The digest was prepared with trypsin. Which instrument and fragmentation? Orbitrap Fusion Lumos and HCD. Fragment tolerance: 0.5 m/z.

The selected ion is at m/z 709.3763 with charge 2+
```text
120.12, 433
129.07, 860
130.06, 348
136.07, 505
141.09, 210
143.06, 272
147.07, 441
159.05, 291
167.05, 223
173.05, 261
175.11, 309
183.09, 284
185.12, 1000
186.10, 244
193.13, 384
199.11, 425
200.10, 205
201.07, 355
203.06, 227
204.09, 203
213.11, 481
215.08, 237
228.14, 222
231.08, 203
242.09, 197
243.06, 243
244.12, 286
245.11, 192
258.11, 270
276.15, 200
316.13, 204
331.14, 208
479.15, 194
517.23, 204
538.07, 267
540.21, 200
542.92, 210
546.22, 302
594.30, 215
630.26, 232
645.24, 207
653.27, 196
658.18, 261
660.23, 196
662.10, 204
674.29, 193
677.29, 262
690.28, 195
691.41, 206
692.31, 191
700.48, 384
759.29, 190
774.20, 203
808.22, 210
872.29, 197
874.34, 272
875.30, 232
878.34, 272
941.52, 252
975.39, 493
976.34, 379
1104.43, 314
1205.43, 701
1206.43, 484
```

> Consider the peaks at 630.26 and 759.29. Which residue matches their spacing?
They sit 129.03 apart, and that matches glutamate (E) (residue mass 129.04).

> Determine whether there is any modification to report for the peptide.
Yes, the following: carbamidomethylation on E9.

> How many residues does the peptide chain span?
The peptide has 12 residues.

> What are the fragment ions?
129.07 y1-H2O
147.07 y1
185.12 a2
201.07 y2-NH3
213.11 b2
331.14 y3
517.23 y4
630.26 y5
700.48 precursor-H2O(2+)
759.29 y6
874.34 y7
975.39 y8
976.34 y8 iso1
1104.43 y9
1205.43 y10
1206.43 y10 iso1

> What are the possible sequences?
IVTETDELE(+57.02)LAK (90%)

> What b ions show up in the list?
b2.